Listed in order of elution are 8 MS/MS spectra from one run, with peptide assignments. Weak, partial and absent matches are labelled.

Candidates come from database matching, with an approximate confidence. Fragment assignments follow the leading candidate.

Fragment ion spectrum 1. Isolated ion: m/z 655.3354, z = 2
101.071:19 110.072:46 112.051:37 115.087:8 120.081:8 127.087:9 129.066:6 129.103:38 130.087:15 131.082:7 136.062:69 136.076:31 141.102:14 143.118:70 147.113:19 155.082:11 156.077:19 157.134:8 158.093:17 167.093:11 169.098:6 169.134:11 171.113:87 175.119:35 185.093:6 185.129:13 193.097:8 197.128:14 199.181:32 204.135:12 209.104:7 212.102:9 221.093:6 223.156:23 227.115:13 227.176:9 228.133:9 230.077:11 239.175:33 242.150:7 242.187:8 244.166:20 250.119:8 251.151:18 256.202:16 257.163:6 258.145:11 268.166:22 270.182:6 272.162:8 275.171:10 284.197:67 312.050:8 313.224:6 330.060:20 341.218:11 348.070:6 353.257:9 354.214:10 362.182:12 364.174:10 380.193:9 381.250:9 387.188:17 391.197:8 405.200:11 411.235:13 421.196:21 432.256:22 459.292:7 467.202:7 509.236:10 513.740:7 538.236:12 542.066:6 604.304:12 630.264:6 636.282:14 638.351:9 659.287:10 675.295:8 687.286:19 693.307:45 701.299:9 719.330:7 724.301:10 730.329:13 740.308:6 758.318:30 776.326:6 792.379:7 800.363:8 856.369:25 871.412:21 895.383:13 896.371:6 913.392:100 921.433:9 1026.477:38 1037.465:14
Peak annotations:
ion	m/z
y1	156.077
y2	227.115
y3	364.174
y4	421.196
y6	636.282
y7	693.307
y8	856.369
y9	913.392
y10	1026.477
y10++	513.740
b2	171.113
b3	284.197
y2-H2O	209.104
y7-H2O	675.295
y9-H2O	895.383
y9-NH3	896.371
a2	143.118
a3	256.202
internal IGYG	391.197
imm. Q	101.071
imm. H	110.072
imm. Y	136.076
Peptide: VAIIGYGSQGHAH (confidence 99%)

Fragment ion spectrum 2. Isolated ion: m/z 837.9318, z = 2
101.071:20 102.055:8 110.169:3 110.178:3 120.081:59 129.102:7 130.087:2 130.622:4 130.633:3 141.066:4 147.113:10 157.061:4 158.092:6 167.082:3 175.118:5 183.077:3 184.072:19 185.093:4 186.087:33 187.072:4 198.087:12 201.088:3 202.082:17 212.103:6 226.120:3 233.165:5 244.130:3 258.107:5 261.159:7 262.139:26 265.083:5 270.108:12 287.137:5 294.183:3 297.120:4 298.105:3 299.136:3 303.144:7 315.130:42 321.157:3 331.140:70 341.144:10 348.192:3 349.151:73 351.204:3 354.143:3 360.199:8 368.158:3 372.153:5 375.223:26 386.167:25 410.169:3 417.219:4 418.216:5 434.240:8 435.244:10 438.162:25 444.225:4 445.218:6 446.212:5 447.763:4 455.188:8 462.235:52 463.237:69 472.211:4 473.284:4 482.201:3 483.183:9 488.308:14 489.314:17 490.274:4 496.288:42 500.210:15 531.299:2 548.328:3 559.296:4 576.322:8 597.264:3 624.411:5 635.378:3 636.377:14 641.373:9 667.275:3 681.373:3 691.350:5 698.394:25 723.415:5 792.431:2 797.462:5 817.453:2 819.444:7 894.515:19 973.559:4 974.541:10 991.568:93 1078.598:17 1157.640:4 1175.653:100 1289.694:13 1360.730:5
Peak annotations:
ion	m/z
y1	175.118
y3	360.199
y4	473.284
y6	641.373
y7	698.394
y8	797.462
y9	894.515
y9++	447.763
y10	991.568
y10++	496.288
y11	1078.598
y12	1175.653
y13	1289.694
y14	1360.730
b2	186.087
b3	315.130
b4	386.167
b5	500.210
b6	597.264
y7-NH3	681.373
y10-NH3	974.541
y12-H2O	1157.640
b3-H2O	297.120
b4-H2O	368.158
b5-H2O	482.201
b5-NH3	483.183
a1	101.071
a2	158.092
a3	287.137
a5	472.211
internal PS-H2O	167.082
internal EA-H2O	183.077
internal PS	185.093
internal GE	187.072
internal EA	201.088
internal NP	212.103
internal GPA	226.120
internal GEA	258.107
internal PPV	294.183
internal NPS	299.136
internal PPVG	351.204
internal GEAN	372.153
imm. E	102.055
Peptide: (+57.02)-AGEANPSPPVGPALGQR (confidence 40%)

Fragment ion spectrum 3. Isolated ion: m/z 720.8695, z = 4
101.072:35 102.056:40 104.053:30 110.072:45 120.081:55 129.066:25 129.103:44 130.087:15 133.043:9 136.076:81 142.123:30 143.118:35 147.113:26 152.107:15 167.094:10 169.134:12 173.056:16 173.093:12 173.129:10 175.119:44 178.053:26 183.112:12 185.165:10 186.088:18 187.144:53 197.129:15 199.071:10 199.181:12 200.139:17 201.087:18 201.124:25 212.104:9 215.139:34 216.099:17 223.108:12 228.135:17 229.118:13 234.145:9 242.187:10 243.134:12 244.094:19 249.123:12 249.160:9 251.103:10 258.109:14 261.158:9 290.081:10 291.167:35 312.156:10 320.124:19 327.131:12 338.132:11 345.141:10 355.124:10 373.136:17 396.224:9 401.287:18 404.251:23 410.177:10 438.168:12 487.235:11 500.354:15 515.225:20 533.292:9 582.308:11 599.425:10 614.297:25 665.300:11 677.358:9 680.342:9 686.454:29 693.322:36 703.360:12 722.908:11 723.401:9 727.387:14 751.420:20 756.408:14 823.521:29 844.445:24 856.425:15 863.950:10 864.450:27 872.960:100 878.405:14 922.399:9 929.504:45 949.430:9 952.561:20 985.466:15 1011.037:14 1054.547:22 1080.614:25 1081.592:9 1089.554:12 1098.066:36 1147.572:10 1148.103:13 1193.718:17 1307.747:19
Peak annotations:
ion	m/z
y1	175.119
y3	401.287
y4	500.354
y5	599.425
y6	686.454
y7	823.521
y8	952.561
y9	1080.614
y10	1193.718
y11	1307.747
y12++	722.908
y13++	751.420
y15++	844.445
y16++	872.960
y16+++	582.308
y17++	929.504
y18++	1011.037
y19++	1054.547
y19+++	703.360
y20++	1098.066
b2	215.139
y16-H2O++	863.950
y16-NH3++	864.450
y20-NH3++	1089.554
b2-H2O	197.129
b3-H2O	312.156
a2	187.144
internal GA	129.066
internal N(+0.98)G	173.056
internal AE-CO	173.093
internal NL-CO	200.139
internal AE	201.087
internal EV-CO	201.124
internal SY-CO	223.108
internal NL	228.135
internal EV	229.118
internal N(+0.98)GA	244.094
internal SY	251.103
internal QE	258.109
internal TN(+0.98)GA	345.141
internal N(+0.98)GAE	373.136
imm. Q	101.072
imm. E	102.056
imm. H	110.072
imm. Y	136.076
Peptide: LTN(+0.98)GAEVSSYIGGEGHNLQEHSVVLIR (confidence 80%); or LTNGAEVSSYIGGEGHNLQEHSVVLIR at M+1 (confidence 5%)
Deamidation and a 13C precursor both add about 1 Da.

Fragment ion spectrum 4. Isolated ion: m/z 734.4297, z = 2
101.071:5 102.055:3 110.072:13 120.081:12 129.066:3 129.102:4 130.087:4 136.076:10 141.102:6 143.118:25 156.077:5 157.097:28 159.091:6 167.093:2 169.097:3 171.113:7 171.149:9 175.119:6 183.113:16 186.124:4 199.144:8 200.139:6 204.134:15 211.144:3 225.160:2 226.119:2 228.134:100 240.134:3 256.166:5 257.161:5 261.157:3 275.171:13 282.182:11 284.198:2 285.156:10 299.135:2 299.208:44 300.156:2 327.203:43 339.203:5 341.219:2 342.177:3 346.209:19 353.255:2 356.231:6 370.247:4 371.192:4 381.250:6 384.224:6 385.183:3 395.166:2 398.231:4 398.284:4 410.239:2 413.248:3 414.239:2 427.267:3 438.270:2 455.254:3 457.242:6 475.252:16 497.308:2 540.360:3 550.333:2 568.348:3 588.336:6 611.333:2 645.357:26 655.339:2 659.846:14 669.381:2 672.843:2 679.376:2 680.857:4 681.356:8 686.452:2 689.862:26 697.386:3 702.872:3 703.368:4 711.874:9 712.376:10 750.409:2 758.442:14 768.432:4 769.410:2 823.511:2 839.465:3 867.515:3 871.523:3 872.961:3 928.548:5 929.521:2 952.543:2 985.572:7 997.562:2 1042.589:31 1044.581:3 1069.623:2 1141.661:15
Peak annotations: -
Peptide: no confident match

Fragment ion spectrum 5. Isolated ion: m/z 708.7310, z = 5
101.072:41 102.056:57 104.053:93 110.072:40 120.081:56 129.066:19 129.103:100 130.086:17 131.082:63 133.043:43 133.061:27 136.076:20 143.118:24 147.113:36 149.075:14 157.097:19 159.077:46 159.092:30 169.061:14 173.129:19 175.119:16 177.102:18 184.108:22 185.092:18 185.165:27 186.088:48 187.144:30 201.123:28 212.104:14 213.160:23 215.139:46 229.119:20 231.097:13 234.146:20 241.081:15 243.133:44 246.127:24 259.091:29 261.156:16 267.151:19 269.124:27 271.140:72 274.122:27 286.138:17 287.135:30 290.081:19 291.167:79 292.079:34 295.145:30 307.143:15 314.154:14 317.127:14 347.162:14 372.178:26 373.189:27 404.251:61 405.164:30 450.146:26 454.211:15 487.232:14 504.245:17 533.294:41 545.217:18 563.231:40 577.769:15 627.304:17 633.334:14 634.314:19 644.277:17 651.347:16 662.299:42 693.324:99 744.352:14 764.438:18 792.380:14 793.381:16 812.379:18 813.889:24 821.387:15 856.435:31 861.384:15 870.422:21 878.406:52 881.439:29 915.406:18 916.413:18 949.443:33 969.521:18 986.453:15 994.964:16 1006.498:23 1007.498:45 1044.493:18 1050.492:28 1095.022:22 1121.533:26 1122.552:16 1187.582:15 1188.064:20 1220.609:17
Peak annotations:
ion	m/z
y1	147.113
y2	234.146
y3	291.167
y4	404.251
y5	533.294
y5++	267.151
y6	693.324
y6++	347.162
y7	821.387
y8	878.406
y9	949.443
y10	1050.492
y11	1121.533
y12	1220.609
y15++	812.379
y18++	994.964
y19++	1044.493
y22++	1187.582
b2	159.077
b4	450.146
b5	563.231
b6	662.299
b19++	1095.022
y1-H2O	129.103
y1-NH3	130.086
y8-NH3	861.384
y18-NH3++	986.453
b5-H2O	545.217
b6-H2O	644.277
a2	131.082
internal GQT-H2O	269.124
internal GQT	287.135
internal MGQ	317.127
internal LEE	372.178
internal C(+57.02)LV	373.189
internal MC(+57.02)L	405.164
imm. Q	101.072
imm. E	102.056
imm. M	104.053
imm. H	110.072
imm. C(cam)	133.043
Peptide: SAMC(+57.02)LVLEEMGQTVEVHHHEVATAGQC(+57.02)EIGSK at M+2 (confidence 98%)

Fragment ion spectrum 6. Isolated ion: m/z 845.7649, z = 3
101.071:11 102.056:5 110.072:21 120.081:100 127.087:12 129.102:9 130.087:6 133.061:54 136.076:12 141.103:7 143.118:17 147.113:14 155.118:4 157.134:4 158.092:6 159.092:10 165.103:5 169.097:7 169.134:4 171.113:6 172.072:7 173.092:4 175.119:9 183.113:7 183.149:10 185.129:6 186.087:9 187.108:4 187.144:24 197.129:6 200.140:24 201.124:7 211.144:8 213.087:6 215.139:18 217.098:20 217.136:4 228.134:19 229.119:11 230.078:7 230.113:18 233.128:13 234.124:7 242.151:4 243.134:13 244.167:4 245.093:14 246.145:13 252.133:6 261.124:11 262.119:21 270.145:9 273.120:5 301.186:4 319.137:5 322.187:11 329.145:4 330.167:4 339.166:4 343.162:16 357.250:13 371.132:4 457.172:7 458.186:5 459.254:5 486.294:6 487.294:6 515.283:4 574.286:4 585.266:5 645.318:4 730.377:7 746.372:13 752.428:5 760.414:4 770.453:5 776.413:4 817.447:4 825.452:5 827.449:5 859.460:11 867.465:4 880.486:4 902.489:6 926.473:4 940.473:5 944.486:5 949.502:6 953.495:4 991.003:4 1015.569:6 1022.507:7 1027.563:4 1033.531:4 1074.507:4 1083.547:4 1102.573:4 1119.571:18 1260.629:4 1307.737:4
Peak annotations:
ion	m/z
y1	147.113
y2	244.167
y3	301.186
y5	459.254
y6	574.286
y7	645.318
y8	746.372
y9	859.460
y10	1022.507
y11	1119.571
b2	243.134
b10	1074.507
y1-H2O	129.102
y1-NH3	130.087
a2	215.139
imm. Q	101.071
imm. E	102.056
imm. Y	136.076
Peptide: IELSSAEQTDINLPYITADASGPK at M+2 (confidence 90%)

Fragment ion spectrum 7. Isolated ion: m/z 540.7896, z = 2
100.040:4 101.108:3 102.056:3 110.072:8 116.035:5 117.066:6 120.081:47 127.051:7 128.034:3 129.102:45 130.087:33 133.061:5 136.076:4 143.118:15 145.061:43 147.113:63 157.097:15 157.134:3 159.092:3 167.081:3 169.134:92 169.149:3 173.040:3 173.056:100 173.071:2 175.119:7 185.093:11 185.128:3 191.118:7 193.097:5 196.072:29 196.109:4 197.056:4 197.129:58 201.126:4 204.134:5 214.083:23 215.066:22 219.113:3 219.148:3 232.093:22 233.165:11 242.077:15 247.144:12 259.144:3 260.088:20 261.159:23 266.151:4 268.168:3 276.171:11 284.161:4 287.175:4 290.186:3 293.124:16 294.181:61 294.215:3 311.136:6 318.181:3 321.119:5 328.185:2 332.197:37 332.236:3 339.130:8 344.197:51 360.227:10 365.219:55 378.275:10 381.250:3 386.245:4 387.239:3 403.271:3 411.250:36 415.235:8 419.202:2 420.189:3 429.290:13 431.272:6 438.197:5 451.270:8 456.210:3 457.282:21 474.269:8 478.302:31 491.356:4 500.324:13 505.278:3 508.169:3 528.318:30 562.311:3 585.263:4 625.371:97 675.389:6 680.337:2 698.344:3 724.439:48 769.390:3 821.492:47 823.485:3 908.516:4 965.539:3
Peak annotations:
ion	m/z
y1	147.113
y2	294.181
y3	365.219
y4	478.302
y5	625.371
y6	724.439
y7	821.492
y7++	411.250
y8	908.516
y9	965.539
b2	173.056
b3	260.088
b5	456.210
y1-H2O	129.102
y1-NH3	130.087
y2-H2O	276.171
y9-H2O++	474.269
b3-H2O	242.077
b4-H2O	339.130
b5-H2O	438.197
b6-H2O	585.263
b7-H2O	698.344
b8-H2O	769.390
a2	145.061
a3	232.093
internal SP-CO	157.097
internal LA-CO	157.134
internal SP-H2O	167.081
internal PV-CO	169.134
internal SP	185.093
internal LA	185.128
internal AF-CO	191.118
internal PV	197.129
internal AF	219.113
internal VF-CO	219.148
internal FL-CO	233.165
internal VF	247.144
internal FL	261.159
internal SPV-H2O	266.151
internal SPV	284.161
internal FLA	332.197
internal PVF	344.197
internal VFL	360.227
internal PVFL	457.282
internal PVFLA	528.318
internal PVFLAF	675.389
imm. K	101.108
imm. F	120.081
Peptide: N(+0.98)GSPVFLAFK (confidence 99%)

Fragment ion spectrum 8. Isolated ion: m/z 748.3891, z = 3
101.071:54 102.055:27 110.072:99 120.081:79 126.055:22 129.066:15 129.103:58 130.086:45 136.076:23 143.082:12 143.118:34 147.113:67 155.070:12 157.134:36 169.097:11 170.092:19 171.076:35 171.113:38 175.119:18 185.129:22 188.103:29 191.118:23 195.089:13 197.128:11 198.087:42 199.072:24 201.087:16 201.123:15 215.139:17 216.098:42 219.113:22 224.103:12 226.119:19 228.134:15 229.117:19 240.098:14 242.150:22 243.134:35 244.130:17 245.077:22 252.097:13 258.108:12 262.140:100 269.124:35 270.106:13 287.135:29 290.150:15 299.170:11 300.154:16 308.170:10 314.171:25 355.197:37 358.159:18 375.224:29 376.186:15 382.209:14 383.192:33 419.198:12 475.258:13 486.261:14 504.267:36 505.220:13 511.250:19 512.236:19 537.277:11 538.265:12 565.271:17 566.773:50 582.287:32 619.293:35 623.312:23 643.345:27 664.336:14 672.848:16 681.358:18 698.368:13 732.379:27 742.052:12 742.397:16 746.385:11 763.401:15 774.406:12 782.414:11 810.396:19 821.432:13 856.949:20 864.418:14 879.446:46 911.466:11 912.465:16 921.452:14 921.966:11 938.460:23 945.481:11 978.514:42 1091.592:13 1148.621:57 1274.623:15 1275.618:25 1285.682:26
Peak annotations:
ion	m/z
y1	147.113
y2	262.140
y3	375.224
y4	504.267
y5	619.293
y6	732.379
y7	879.446
y8	978.514
y9	1091.592
y10	1148.621
y11	1285.682
y11++	643.345
y14++	821.432
y15++	856.949
b2	216.098
b3	287.135
y1-H2O	129.103
y1-NH3	130.086
y2-H2O	244.130
y4-H2O	486.261
y12-H2O++	698.368
y16-H2O++	912.465
b2-H2O	198.087
b2-NH3	199.072
b3-H2O	269.124
b3-NH3	270.106
b4-H2O	382.209
b4-NH3	383.192
b5-H2O	511.250
b5-NH3	512.236
b6-H2O	582.287
b7-H2O	681.358
b8-H2O	810.396
b9-H2O	938.460
b10-H2O++	538.265
b11-H2O++	566.773
b12-H2O++	623.312
b13-H2O++	672.848
b14-H2O++	746.385
a1	101.071
a2	188.103
internal AV-CO	143.118
internal AL-CO	157.134
internal AV	171.113
internal AL	185.129
internal HG	195.089
internal EA	201.087
internal VE-CO	201.123
internal LE-CO	215.139
internal VE	229.117
internal EQ-H2O	240.098
internal LE	243.134
internal DE	245.077
internal EQ	258.108
internal EAV	300.154
internal HGI	308.170
internal ALE	314.171
internal LDE	358.159
internal FLD	376.186
internal VFLD	475.258
imm. E	102.055
imm. H	110.072
imm. F	120.081
Peptide: QSALEAVEQHGIVFLDEIDK at M+2 (confidence 99%)

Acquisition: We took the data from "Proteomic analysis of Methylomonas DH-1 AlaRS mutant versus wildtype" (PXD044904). Sample from Methylomonas sp. Sample details: strain: DH-1; material: cells; medium: nitrate mineral salts medium with 20% methane. The enzyme used for digestion was trypsin. Instrument: Q Exactive Plus, HCD.